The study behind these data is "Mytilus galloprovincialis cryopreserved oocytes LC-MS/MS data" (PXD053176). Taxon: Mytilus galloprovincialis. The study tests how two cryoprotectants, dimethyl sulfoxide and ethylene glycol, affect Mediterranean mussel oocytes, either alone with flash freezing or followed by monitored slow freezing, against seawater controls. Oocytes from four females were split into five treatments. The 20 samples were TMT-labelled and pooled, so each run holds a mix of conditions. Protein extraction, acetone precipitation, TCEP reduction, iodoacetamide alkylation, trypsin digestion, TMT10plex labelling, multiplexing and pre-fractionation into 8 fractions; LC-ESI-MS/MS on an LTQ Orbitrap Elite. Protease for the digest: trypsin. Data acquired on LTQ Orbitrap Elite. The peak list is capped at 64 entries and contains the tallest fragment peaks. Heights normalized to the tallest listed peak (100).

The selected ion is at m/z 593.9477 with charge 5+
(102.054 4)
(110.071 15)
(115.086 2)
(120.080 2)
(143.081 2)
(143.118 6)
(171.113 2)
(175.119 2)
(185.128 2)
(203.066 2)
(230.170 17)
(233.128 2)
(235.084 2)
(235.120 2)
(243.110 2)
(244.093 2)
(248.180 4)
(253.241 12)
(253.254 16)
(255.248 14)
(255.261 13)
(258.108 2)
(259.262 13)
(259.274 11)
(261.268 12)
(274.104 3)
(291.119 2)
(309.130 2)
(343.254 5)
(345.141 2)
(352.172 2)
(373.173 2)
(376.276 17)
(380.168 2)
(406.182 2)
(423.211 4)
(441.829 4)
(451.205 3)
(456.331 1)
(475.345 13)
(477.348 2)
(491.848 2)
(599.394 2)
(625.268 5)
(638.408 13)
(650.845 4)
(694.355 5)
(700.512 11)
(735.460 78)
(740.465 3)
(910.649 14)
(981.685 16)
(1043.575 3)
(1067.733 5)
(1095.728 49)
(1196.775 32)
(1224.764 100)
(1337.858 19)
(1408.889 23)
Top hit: [TMT6plex]-IK[TMT6plex]PLANEIAAVSDAAGNHPYVK[TMT6plex]
Chance of being right: 0.99
Monoisotopic mass: 2964.7005 Da
Organism: Mytilus galloprovincialis
Peak annotations: 1224.764 = b7, 735.460 = y4, 1095.728 = b6, 1196.775 = a7, 1408.889 = b9, 1337.858 = b8, 376.276 = y1, 230.170 = cleaved tag, 981.685 = b5, 110.071 = immonium H, 910.649 = b4, 475.345 = y2, 638.408 = y3, 700.512 = b2, 143.118 = internal-AV-CO, 694.355 = y11^2, 1067.733 = a6, 343.254 = b1, 102.054 = immonium E, 650.845 = y10^2, 274.104 = internal-SDA, 740.465 = b10^2, 1043.575 = y7, 203.066 = internal-SD, 235.120 = internal-HP, 380.168 = internal-AGNH, 171.113 = internal-AV, 345.141 = internal-SDAA, 258.108 = internal-DAA, 406.182 = internal-GNHP, 143.081 = internal-AA, 309.130 = internal-GNH, 243.110 = internal-AGN, 373.173 = internal-AVSD, 244.093 = internal-NE, 115.086 = internal-AA-CO, 185.128 = internal-LA